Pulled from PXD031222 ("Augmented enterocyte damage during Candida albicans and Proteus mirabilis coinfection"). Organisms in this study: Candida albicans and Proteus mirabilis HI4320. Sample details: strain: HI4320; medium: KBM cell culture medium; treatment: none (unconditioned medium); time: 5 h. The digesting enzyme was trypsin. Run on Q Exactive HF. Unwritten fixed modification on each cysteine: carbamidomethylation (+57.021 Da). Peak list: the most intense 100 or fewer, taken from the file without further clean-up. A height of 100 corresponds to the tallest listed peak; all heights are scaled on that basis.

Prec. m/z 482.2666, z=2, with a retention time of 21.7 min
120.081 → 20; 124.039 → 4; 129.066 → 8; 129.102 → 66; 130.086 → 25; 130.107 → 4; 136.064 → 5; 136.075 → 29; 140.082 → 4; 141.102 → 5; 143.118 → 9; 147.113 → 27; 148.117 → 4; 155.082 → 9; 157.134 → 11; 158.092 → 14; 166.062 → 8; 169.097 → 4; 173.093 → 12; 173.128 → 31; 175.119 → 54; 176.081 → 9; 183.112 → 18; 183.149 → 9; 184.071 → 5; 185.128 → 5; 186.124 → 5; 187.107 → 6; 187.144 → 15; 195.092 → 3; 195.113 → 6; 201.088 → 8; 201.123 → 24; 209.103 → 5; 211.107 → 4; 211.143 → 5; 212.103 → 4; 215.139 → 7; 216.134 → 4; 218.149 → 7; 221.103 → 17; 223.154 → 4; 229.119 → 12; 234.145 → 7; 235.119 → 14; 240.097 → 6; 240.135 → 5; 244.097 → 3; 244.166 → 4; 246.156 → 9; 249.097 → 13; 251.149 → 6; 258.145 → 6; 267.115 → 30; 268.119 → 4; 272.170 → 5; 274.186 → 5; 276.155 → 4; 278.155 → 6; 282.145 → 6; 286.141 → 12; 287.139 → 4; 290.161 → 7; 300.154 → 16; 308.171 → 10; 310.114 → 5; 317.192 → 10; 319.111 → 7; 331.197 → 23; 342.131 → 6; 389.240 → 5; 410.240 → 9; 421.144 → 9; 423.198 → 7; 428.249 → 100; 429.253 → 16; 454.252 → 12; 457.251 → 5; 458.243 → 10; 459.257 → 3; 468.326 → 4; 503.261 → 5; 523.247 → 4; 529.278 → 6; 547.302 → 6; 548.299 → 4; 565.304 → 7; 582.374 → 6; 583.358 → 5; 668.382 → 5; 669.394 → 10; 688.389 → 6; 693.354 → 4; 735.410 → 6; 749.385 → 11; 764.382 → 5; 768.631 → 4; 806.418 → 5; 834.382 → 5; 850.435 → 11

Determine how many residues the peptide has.
Residues: 9.

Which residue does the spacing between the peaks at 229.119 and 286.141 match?
A difference of 57.022 is observed; it matches glycine (G), residue mass 57.021.

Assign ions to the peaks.
129.102 y1-H2O, 130.086 y1-NH3, 130.107 y1-H2O iso1, 147.113 y1, 148.117 y1 iso1, 201.123 a2, 211.107 b2-H2O, 216.134 y2-H2O, 229.119 b2, 234.145 y2, 258.145 a3, 282.145 int(PPS), 286.141 b3, 308.171 b6-H2O^2, 331.197 y3, 410.240 y4-H2O, 423.198 int(DGIH), 428.249 y4, 429.253 y4 iso1, 547.302 y5-H2O, 565.304 y5, 735.410 y7, 850.435 y8

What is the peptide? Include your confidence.
LDGIHPPSK (0.99)

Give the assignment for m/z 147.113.
The ion y1 accounts for m/z 147.113: the last residue (K), charge 1+.